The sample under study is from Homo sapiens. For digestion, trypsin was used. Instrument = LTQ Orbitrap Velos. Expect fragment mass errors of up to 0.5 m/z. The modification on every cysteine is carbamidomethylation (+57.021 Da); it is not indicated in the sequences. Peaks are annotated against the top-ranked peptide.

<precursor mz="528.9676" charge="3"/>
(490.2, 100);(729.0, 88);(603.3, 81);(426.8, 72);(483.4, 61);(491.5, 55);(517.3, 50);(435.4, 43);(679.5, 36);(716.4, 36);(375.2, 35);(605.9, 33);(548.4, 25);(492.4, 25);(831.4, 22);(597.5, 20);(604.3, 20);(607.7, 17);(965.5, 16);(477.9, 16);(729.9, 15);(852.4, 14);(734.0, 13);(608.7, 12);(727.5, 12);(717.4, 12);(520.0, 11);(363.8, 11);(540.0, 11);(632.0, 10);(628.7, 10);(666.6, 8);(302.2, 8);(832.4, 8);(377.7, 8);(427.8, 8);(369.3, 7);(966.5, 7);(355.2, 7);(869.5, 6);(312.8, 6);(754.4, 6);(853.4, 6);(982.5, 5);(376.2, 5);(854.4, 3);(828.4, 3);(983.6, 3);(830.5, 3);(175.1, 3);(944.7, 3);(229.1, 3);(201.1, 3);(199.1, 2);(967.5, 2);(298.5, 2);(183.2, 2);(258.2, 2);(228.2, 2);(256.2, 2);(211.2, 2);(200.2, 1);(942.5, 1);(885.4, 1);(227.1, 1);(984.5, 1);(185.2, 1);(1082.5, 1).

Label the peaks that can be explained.
175.1  y1
228.2  b2
302.2  y5^2+
375.2  y3
376.2  y3 iso1
377.7  b6^2+
435.4  b7^2+
490.2  y4
491.5  b8^2+
548.4  b9^2+
603.3  y5
604.3  y5 iso1
605.9  b10^2+
679.5  y11^2+
716.4  y6
717.4  y6 iso1
729.0  y12^2+
754.4  b6
831.4  y7
832.4  y7 iso1
852.4  b7-NH3
853.4  b7-NH3 iso1
869.5  b7
944.7  y8
965.5  b8-NH3
966.5  b8-NH3 iso1
982.5  b8
983.6  b8 iso1

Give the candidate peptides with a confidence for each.
1) KVRPCIDLIDSLR, probability 99%